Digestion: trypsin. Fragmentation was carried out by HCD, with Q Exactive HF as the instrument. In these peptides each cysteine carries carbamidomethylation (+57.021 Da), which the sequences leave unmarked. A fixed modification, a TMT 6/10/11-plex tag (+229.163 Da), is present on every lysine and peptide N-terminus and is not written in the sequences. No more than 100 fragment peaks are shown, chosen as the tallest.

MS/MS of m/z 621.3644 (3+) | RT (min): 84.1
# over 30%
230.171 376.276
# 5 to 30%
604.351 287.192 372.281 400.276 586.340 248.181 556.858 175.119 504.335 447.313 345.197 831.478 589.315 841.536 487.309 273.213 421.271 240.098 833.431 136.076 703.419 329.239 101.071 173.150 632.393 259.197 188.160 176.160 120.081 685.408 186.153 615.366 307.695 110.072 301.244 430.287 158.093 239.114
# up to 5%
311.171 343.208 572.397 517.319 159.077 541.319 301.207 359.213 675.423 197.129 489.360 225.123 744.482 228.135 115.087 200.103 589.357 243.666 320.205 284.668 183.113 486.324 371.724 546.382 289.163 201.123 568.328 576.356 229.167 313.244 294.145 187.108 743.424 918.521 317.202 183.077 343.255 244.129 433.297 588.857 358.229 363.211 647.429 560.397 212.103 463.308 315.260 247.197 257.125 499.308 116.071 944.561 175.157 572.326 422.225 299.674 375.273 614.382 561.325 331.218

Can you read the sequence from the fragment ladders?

The precursor has m/z 621.3644 and charge 3+, which gives a neutral mass of 1861.071 Da.

y ladder, starting at 19.018 for water plus a proton, read from the C-terminus:
y1 376.276: +357.258 = K(+229.16)
y2 504.335: +128.059 = Q
y3 632.393: +128.058 = Q
y ion 918.521: +286.128 = an unresolved gap
From the last y ion to the whole peptide (MH+): 943.56 = an unresolved gap

b ladder as read from the N-terminus, with a proton (1.007) as the base:
b1 329.239: +328.232 = V with the terminal +229.16
b2 430.287: +101.048 = T
b3 517.319: +87.032 = S
b4 604.351: +87.032 = S
b5 703.419: +99.068 = V
b6 831.478: +128.059 = Q
b7 944.561: +113.083 = L/I

What the steps support is VTSSVQL{286.128}QQK; they leave the rest open. L = Leu or Ile.

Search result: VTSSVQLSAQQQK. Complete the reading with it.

286.128: SAQ, 286.128 by calculation
Peptide mass: 1861.067 Da (calculated).

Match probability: 99%
Annotation: tag ion at 230.171 | y1 at 376.276 | b4 at 604.351 | b4-H2O at 586.340 | y2 at 504.335 | b6 at 831.478 | y2-NH3 at 487.309 | b5 at 703.419 | b1 at 329.239 | imm(Q) at 101.071 | y3 at 632.393 | b5-H2O at 685.408 | precursor-H2O+++ at 615.366 | a1 at 301.244 | b2 at 430.287 | b3 at 517.319 | a5 at 675.423 | y2-H2O at 486.324 | a4 at 576.356 | y4-NH3 at 743.424 | y6 at 918.521 | b3-H2O at 499.308 | b7 at 944.561 | y3-H2O at 614.382